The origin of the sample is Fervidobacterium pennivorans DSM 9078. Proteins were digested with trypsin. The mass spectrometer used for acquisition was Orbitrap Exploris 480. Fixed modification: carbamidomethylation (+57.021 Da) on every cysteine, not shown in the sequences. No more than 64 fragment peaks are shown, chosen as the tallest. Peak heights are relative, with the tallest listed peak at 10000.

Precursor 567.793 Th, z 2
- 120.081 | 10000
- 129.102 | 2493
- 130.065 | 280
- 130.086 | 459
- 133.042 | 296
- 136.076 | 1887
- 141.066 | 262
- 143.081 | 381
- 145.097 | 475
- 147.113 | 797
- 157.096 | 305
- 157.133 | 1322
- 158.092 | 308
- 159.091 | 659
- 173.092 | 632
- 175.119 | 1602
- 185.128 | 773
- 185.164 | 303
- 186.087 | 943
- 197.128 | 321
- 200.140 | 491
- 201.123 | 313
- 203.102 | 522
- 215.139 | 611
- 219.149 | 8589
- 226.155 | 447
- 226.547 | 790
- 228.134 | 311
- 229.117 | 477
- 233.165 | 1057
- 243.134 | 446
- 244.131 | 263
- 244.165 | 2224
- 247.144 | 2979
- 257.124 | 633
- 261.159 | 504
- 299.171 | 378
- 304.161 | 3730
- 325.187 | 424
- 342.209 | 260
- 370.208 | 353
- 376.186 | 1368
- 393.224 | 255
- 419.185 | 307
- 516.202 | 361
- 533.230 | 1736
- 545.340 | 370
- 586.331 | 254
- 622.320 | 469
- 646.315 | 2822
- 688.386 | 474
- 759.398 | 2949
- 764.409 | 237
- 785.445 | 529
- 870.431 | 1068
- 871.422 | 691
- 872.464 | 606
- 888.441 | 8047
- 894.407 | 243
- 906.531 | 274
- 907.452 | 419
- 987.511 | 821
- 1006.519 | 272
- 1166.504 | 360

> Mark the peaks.
y1 175.119
y2 304.161
y3 419.185
y4 533.230
y5 646.315
y6 759.398
y7 888.441
y8 987.511
b2 247.144
b3 376.186
y1-NH3 158.092
y4-NH3 516.202
y7-H2O 870.431
y7-NH3 871.422
a2 219.149
internal IN-CO 200.140
internal VE-CO 201.123
internal EL-CO 215.139
internal IN 228.134
internal VE 229.117
internal EL 243.134
immonium F 120.081

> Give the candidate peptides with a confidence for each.
FVELINDER (high, 99%)

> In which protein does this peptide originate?
Acetyltransferase, ribosomal protein N-acetylase (Ferpe_1611, H9UDS7), residues 21 to 29.

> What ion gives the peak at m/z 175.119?
m/z 175.119 = y1; the last residue (R), charge 1+.